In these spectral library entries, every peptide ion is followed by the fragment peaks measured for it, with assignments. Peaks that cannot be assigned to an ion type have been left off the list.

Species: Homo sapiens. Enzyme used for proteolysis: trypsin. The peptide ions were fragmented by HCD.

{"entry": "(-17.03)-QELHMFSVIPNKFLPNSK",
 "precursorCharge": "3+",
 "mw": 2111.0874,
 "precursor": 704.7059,
 "peak_list": {"110.072": [139, "imm H"], "120.081": [61, "imm F"], "129.103": [203, "y1-H2O"], "130.087": [70, "y1-NH3"], "147.113": [87, "y1"], "212.103": [300, "internal-PN"], "234.145": [143, "y2"], "243.147": [57, "internal-NK"], "340.198": [271, "internal-PNK"], "427.229": [74, "y4-H2O"], "428.216": [77, "y4-NH3"], "445.241": [901, "y4"], "463.230": [235, "a4"], "474.271": [64, "y8 2+"], "487.267": [117, "internal-PNKF"], "491.225": [583, "b4"], "514.284": [160, "y9-NH3 2+"], "522.796": [858, "y9 2+"], "558.326": [246, "y5"], "579.340": [83, "y10 2+"], "586.984": [90, "y15 3+"], "594.274": [67, "a5"], "600.352": [247, "internal-PNKFL"], "622.265": [396, "b5"], "699.030": [90, "precursor-NH3 3+"], "745.922": [80, "y13 2+"], "769.331": [425, "b6"], "811.446": [105, "y14 2+"], "833.489": [162, "y7"], "838.356": [491, "b7-H2O"], "856.366": [377, "b7"], "927.435": [90, "a8"], "937.424": [999, "b8-H2O"], "947.531": [157, "y8"], "955.436": [389, "b8"], "1027.559": [144, "y9-NH3"], "1044.585": [920, "y9"], "1068.520": [457, "b9"]}}
Confidence: firm

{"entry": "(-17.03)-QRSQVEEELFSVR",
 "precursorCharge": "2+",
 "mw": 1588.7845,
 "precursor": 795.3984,
 "peak_list": {"101.071": [236, "imm Q"], "120.081": [951, "imm F"], "175.119": [999, "y1"], "216.098": [241, "internal-SQ"], "268.141": [350, "b2"], "355.169": [200, "b3"], "361.221": [243, "y3"], "621.374": [311, "y5"], "711.345": [362, "b6"], "750.408": [318, "y6"], "786.395": [213, "precursor-H2O 2+"], "786.893": [265, "precursor-NH3 2+"], "840.388": [213, "b7"], "879.456": [406, "y7"], "969.429": [489, "b8"], "1008.499": [483, "y8"], "1082.508": [293, "b9"], "1107.572": [230, "y9"]}}
Confidence: firm

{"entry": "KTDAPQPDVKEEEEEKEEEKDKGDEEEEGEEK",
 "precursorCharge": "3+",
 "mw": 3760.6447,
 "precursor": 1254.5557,
 "peak_list": {"129.102": [542, "y1-H2O"], "226.118": [212, "internal-PQ"], "230.149": [117, "b2"], "258.144": [196, "y2-H2O"], "276.155": [369, "y2"], "327.166": [120, "b3-H2O"], "345.176": [884, "b3"], "398.202": [169, "b4-H2O"], "416.213": [779, "b4"], "462.218": [482, "y4"], "591.260": [280, "y5"], "641.323": [472, "b6"], "720.304": [183, "y6"], "849.344": [143, "y7"], "853.403": [445, "b8"], "978.387": [316, "y8"], "1056.484": [154, "b18 2+"], "1083.463": [114, "y18 2+"], "1121.004": [220, "b19 2+"], "1139.831": [321, "y29 3+"], "1150.434": [289, "y10"], "1178.168": [126, "y30 3+"], "1185.057": [217, "b20 2+"], "1211.855": [438, "y31 3+"], "1242.565": [443, "b21 2+"], "1248.554": [999, "precursor-H2O 3+"], "1278.528": [404, "y11"], "1306.610": [199, "b22 2+"], "1392.631": [215, "b24 2+"], "1455.128": [225, "y24 2+"], "1521.663": [131, "y13"], "1561.175": [254, "y26 2+"], "1673.725": [331, "y28 2+"], "1709.248": [154, "y29 2+"]}}
Confidence: firm